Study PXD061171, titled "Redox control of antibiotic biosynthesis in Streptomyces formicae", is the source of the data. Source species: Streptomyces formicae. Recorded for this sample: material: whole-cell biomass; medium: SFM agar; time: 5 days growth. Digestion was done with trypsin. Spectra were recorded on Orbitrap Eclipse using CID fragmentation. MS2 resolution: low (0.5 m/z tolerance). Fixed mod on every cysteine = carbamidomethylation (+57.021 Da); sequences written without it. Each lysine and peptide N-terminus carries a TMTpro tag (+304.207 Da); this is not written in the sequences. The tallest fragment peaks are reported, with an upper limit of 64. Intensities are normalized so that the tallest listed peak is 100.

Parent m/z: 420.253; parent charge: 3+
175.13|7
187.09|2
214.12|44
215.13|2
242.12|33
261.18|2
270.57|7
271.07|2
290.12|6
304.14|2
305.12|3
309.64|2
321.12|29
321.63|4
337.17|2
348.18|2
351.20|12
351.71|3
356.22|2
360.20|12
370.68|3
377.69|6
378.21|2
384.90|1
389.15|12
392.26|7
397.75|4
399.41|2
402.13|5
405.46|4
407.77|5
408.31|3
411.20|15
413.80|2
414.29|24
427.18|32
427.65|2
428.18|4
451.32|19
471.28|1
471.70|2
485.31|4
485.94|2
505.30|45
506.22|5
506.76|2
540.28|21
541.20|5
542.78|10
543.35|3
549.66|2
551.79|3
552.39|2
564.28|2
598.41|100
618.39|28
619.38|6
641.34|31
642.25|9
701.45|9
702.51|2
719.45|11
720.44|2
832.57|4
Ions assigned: [(175.13, "y1+"), (214.12, "y3++"), (270.57, "y4++"), (290.12, "y2+"), (321.12, "y5++"), (351.20, "b4-H2O++"), (360.20, "b4++"), (377.69, "y6++"), (392.26, "b1+"), (414.29, "precursor-H2O+++"), (427.18, "y3+"), (485.31, "b6++"), (505.30, "b2+"), (506.22, "b2+ M+1"), (540.28, "y4+"), (541.20, "y4+ M+1"), (542.78, "b7++"), (618.39, "b3+"), (619.38, "b3+ M+1"), (641.34, "y5+"), (642.25, "y5+ M+1"), (701.45, "b4-H2O+"), (702.51, "b4-H2O+ M+1"), (719.45, "b4+"), (720.44, "b4+ M+1"), (832.57, "b5+")]
First choice: SLITLHDR [confident]
Modified residues: only the fixed ones
Calculated monoisotopic mass: 1257.7366 Da
Cleavages seen: 7 of 7
Source protein: Transcriptional regulator, TetR family (KY5_2915c, A0A291Q8Y3)
Residues: 103-110
Taxon: Streptomyces formicae
Observed mass: 1257.737 Da